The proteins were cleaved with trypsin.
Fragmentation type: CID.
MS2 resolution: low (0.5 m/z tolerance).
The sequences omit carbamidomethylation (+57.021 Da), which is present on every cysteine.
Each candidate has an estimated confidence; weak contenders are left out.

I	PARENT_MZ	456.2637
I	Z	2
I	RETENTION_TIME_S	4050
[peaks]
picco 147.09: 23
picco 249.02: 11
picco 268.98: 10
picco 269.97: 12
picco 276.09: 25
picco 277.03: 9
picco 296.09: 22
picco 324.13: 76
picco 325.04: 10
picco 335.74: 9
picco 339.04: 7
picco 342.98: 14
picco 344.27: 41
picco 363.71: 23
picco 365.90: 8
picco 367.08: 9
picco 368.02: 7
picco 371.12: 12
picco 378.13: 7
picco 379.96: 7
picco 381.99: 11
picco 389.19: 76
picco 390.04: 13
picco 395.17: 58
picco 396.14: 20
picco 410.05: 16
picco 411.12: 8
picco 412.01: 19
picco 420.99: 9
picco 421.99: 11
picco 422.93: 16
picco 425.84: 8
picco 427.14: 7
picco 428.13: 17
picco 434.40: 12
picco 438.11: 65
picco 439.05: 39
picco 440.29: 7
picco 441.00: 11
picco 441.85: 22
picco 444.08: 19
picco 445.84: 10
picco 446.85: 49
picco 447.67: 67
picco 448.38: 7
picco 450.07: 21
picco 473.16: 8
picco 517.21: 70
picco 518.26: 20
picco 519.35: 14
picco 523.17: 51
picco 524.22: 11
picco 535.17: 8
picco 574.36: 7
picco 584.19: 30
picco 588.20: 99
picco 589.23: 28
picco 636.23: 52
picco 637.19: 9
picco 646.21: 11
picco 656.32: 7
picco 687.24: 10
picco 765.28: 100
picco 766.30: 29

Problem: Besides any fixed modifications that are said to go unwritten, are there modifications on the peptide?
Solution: Yes (cyclisation to pyroglutamate on the N-terminus).

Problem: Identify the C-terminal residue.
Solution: K, lysine.

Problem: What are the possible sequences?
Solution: (pyro)-QLVAQLEK - confident

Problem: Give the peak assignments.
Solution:
147.09  y1
276.09  y2
389.19  y3
517.21  y4
588.20  y5
687.24  y6
344.27  y6(2+)
324.13  b3
395.17  b4
523.17  b5
636.23  b6
765.28  b7
371.12  y3-H2O
378.13  b4-NH3
296.09  a3
447.67  precursor-H2O(2+)
390.04  y3+i
396.14  b4+i
518.26  y4+i
524.22  b5+i
589.23  y5+i
637.19  b6+i
766.30  b7+i

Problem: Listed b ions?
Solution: b3, b4, b5, b6 and b7.

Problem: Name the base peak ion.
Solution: That peak, m/z 765.28, is b7: the first 7 residues (QLVAQLE), charge 1+.

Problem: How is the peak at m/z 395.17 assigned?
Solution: That peak, m/z 395.17, is b4: the first 4 residues (QLVA), charge 1+.

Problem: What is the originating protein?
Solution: Free methionine-R-sulfoxide reductase (msrC, P76270), residues 142 to 149.